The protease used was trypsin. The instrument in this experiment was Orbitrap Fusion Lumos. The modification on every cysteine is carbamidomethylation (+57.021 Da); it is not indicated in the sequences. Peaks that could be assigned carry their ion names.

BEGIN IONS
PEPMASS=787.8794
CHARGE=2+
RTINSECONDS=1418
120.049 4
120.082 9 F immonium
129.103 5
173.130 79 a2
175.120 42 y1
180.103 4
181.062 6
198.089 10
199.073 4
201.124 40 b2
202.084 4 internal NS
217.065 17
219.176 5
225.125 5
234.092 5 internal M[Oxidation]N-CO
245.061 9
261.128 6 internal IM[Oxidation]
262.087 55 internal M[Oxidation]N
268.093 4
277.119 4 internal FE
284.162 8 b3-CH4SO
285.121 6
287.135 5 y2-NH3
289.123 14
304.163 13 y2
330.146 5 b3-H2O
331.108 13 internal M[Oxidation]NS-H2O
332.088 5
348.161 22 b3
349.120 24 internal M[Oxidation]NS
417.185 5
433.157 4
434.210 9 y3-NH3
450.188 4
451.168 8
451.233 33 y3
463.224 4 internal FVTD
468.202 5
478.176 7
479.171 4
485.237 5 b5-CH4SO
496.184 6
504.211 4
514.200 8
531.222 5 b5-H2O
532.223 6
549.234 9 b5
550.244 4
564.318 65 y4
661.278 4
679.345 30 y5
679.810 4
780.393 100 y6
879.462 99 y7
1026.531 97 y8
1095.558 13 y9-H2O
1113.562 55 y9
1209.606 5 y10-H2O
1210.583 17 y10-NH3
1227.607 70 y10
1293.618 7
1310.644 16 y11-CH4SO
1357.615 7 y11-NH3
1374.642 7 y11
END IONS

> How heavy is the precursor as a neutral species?
It comes to 1573.744 Da, via (m/z − 1.00728) × 2.

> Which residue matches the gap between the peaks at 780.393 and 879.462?
Measured gap 99.069 versus residue mass 99.068: a match to valine (V).

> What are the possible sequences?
{"SIM[Oxidation]NSFVTDIFER": "almost certain"}

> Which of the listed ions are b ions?
b2, b3 and b5.

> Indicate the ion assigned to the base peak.
m/z 780.393 represents y6, namely the last 6 residues (TDIFER), charge 1+.

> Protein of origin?
Histone H2B type 1-A (H2BC1, Q96A08), residues 62 to 74.